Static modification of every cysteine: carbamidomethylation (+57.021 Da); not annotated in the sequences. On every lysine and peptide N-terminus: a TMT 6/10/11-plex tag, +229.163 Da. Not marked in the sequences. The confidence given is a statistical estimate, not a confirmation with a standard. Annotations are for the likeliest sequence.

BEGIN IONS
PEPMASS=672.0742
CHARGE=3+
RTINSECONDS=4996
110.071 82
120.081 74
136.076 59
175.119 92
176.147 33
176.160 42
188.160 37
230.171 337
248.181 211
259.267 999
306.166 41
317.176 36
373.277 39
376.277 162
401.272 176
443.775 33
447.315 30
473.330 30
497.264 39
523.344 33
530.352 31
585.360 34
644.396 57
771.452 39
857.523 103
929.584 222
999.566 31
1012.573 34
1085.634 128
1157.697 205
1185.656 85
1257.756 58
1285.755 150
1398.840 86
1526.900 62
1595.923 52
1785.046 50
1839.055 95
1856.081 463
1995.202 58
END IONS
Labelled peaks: 175.119 is y1 +R | 857.523 is y7 | 1085.634 is y9 +IN[Deamidated] | 929.584 is b4 | 1157.697 is b6 +IN[Deamidated] | 1285.755 is b7 +Q | 1398.840 is b8 +L | 1526.900 is b9 +Q | 1595.923 is b10-H2O | 1257.756 is a7 | 230.171 is intact tag
ID: NKIDIN[Deamidated]QLQSLLR
Probability correct: 98%
Mods: deamidation on N6; Elemental formula: C83[13C]8H158N22[15N]2O26; Calculated mass: 2013.1988 Da; Bond coverage: 6 of 12; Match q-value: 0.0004; Measured neutral mass: 2013.201 Da; Stretches of unproven order: N1-D4, I5-N6, S10-L12

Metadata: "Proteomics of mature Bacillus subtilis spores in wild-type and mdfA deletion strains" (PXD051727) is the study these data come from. Sample from Bacillus subtilis PY79. Sample conditions: strain: PY79; material: mature spores; extract: high pH reversed-phase peptide fraction; fraction: 7. Protein digestion was performed with trypsin. The measurements were made on Orbitrap Fusion.